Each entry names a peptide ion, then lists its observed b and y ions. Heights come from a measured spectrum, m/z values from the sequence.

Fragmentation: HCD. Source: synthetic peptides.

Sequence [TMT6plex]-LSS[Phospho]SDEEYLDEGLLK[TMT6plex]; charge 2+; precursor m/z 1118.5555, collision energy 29
343.254/35 "b1+"; 376.276/100 "y1+"; 430.286/21 "b2+"; 489.360/35 "y2+"; 659.465/35 "y4+"; 788.508/72 "y5+";
799.344/26 "b5+"; 903.535/20 "y6+"; 928.386/22 "b6+"; 1016.619/14 "y7+"; 1057.429/22 "b7+"; 1179.682/26 "y8+";
1220.492/15 "b8+"; 1308.725/17 "y9+"; 1437.767/25 "y10+"; 1448.603/27 "b10+"; 1639.826/23 "y12+"

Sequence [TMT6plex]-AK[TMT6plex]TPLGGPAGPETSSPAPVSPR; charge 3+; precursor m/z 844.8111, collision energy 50
175.119/56 "y1+"; 272.172/63 "y2+"; 278.166/4 "y5++"; 301.207/63 "b1+"; 329.736/31 "b2++"; 359.204/33 "y3+";
380.260/89 "b3++"; 428.786/4 "b4++"; 458.272/11 "y4+"; 485.328/44 "b5++"; 513.839/67 "b6++"; 542.350/100 "b7++";
555.325/57 "y5+"; 590.876/10 "b8++"; 626.395/30 "b9++"; 654.906/23 "b10++"; 658.465/89 "b2+"; 723.415/67 "y7+";
759.513/50 "b3+"; 767.953/3 "b12++"; 810.447/27 "y8+"; 856.566/4 "b4+"; 897.479/26 "y9+"; 969.650/14 "b5+";
998.527/23 "y10+"; 1026.671/20 "b6+"; 1083.693/21 "b7+"; 1127.569/9 "y11+"; 1251.782/3 "b9+"; 1281.643/10 "y13+";
1308.804/3 "b10+"; 1352.680/4 "y14+"; 1449.733/1 "y15+"; 1563.776/3 "y17+"

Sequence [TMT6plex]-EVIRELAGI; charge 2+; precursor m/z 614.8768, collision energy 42
132.102/32 "y1+"; 189.123/48 "y2+"; 260.160/9 "y3+"; 359.213/64 "b1+"; 364.237/52 "b4++"; 373.245/9 "y4+";
428.758/39 "b5++"; 458.281/100 "b2+"; 485.300/24 "b6++"; 520.819/20 "b7++"; 549.329/17 "b8++"; 571.365/71 "b3+";
658.388/18 "y6+"; 771.472/18 "y7+"; 856.509/6 "b5+"; 870.541/44 "y8+"; 969.593/3 "b6+"

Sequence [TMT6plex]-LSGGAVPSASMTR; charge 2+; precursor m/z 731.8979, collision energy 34
175.119/70 "y1+"; 276.167/9 "y2+"; 343.254/46 "b1+"; 407.207/5 "y3+"; 430.286/20 "b2+"; 487.308/10 "b3+";
494.239/7 "y4+"; 544.329/28 "b4+"; 565.276/7 "y5+"; 615.366/100 "b5+"; 652.308/5 "y6+"; 714.435/99 "b6+";
749.361/50 "y7+"; 848.429/11 "y8+"; 898.520/10 "b8+"; 919.467/5 "y9+"; 969.557/7 "b9+"; 976.488/9 "y10+";
1033.510/23 "y11+"; 1056.589/11 "b10+"; 1120.542/70 "y12+"